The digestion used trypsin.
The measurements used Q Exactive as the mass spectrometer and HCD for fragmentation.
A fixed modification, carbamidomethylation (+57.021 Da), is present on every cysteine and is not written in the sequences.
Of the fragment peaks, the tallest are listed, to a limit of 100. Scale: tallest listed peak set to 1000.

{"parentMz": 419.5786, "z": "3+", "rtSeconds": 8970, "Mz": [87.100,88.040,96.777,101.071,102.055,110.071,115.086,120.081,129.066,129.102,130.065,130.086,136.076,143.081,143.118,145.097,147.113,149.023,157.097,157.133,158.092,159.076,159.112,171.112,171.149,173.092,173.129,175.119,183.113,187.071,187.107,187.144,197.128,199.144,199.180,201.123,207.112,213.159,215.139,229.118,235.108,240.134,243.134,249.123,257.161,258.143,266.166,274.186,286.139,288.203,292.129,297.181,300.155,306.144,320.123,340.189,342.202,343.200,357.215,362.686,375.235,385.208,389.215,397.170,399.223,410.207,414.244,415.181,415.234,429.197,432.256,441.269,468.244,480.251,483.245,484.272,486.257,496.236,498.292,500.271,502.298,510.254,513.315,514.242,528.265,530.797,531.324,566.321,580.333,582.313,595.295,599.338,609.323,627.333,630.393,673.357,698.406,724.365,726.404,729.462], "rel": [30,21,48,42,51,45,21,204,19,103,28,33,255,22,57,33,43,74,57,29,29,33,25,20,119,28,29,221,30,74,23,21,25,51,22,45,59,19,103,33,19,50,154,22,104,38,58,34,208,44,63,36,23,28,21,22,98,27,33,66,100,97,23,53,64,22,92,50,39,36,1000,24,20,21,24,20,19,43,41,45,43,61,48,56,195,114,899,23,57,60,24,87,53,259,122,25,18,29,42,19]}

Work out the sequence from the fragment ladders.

The 3+ precursor at m/z 419.5786 corresponds to a neutral mass of 1255.714 Da.

Here is the y series, read from the C-terminus and starting from water plus a proton (19.018):
y1 175.119: +156.101 = R
y2 274.186: +99.067 = V
y3 375.235: +101.049 = T
y4 432.256: +57.021 = G
y5 531.324: +99.068 = V
y6 630.393: +99.069 = V
y7 729.462: +99.069 = V
Intact peptide (MH+) less the final y ion: 527.26 = a gap, not read here

The b series goes from the N-terminus, and its starting value is a proton (1.007):
b2 243.134: +242.127 = a gap that could be E + L/I, or K + N
b3 342.202: +99.068 = V
b4 399.223: +57.021 = G
b5 528.265: +129.042 = E
b6 627.333: +99.068 = V
b7 726.404: +99.071 = V

Combined: [242.127]VGEVVVGTVR. These steps give only the mass of each gap.

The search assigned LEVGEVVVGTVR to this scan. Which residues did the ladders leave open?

LE accounts for the 242.127 gap (calc. 242.127).
The whole peptide comes to 1255.714 Da, against 1255.714 measured.

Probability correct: 99%
Fragment ions: 102.055 imm(E) | 129.102 internal-VG-CO | 157.097 internal-VG | 158.092 y1-NH3 | 159.076 internal-GT | 171.149 internal-VV-CO | 173.129 internal-TV-CO | 175.119 y1 | 183.113 internal-TV-H2O | 187.071 internal-GE | 199.144 internal-VV | 201.123 internal-TV | 215.139 a2 | 229.118 internal-EV | 240.134 internal-VGT-H2O | 243.134 b2 | 257.161 y2-NH3 | 258.143 internal-VGT | 266.166 y5++ | 274.186 y2 | 286.139 internal-EVG | 342.202 b3 | 357.215 internal-VVGT | 375.235 y3 | 385.208 internal-VGEV | 399.223 b4 | 414.244 y4-H2O | 415.181 internal-EVGE | 415.234 y4-NH3 | 432.256 y4 | 500.271 a5 | 510.254 b5-H2O | 513.315 y5-H2O | 528.265 b5 | 531.324 y5 | 599.338 a6 | 609.323 b6-H2O | 627.333 b6 | 630.393 y6 | 698.406 a7 | 726.404 b7 | 729.462 y7